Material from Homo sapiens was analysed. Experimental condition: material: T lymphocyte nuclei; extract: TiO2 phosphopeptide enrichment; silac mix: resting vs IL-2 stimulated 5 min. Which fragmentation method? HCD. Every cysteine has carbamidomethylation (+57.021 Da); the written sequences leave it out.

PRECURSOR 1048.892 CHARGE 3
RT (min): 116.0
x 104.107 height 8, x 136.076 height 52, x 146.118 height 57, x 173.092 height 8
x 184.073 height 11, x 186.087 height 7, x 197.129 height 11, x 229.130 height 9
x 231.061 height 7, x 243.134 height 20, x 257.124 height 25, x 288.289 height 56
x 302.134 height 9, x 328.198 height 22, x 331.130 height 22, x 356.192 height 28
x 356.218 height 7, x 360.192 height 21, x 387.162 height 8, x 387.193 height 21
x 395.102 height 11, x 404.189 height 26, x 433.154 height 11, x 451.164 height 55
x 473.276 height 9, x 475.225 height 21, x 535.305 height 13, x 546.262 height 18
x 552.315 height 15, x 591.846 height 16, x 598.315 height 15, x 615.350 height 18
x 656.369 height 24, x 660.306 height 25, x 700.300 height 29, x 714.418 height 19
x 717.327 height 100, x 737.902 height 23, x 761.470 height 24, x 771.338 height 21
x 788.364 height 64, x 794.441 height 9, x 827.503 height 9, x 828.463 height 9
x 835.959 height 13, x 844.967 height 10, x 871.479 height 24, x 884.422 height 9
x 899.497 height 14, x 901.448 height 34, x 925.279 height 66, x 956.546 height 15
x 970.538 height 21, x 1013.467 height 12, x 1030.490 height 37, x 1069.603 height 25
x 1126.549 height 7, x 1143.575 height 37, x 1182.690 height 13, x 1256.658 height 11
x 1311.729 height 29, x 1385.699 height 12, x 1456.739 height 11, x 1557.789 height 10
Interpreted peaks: 136.076 Y immonium, 173.092 internal TA, 186.087 internal NA, 197.129 internal PV, 231.061 y2-NH3, 243.134 internal LE, 257.124 internal NAA, 302.134 internal TAE, 328.198 a5, 356.192 b5, 356.218 internal EIL, 360.192 internal PVY, 387.162 y3-NH3, 404.189 y3, 473.276 internal PVYL, 475.225 y4, 546.262 y5, 552.315 b7, 615.350 internal PVYLAA, 660.306 y6, 700.300 y7-NH3, 717.327 y7, 771.338 y8-NH3, 788.364 y8, 828.463 b9, 884.422 y9-NH3, 899.497 b10, 901.448 y9, 970.538 b11, 1013.467 y10-NH3, 1030.490 y10, 1069.603 b12, 1126.549 y11-NH3, 1143.575 y11, 1182.690 b13, 1256.658 y12, 1311.729 b14, 1385.699 y13, 1456.739 y14, 1557.789 y15
Likeliest peptide: VGAGAPVYLAAVLEYLTAEILELAGNAARDN (very strong)
PTMs: none | Elemental formula: C141H226N36O45 | Cleavages seen: 21 of 30